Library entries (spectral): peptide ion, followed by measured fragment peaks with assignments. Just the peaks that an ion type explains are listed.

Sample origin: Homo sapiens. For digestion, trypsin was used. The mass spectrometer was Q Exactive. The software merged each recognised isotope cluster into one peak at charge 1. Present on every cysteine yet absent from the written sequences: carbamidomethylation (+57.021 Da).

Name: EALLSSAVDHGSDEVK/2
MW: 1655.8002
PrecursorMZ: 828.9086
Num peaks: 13
314.169 6 b3+
375.223 1 y3+
496.275 2 b5-H2O+
514.286 3 b5+
577.283 2 y5+
634.300 3 y6+
654.341 1 b7-H2O+
672.327 4 y13++
771.364 2 y7+
1143.521 2 y11+
1230.559 5 y12+
1456.733 4 y14+
1656.805 100 prec+
Certainty: very strong, 99%

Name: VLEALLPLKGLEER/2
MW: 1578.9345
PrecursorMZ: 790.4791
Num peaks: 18
314.168 4 internal LEA
342.201 11 b3+
385.242 1 a4+
413.238 6 b4+
427.253 3 internal LEAL
498.331 6 a5+
508.308 2 b5-H2O+
526.321 10 b5+
603.310 4 y5+
619.880 2 y11++
731.403 2 y6+
781.967 1 prec-NH3++
844.488 1 y7+
941.540 31 y8+
1054.627 4 y9+
1367.787 5 y12+
1480.874 5 y13+
1579.938 100 prec+
Certainty: very strong, 99%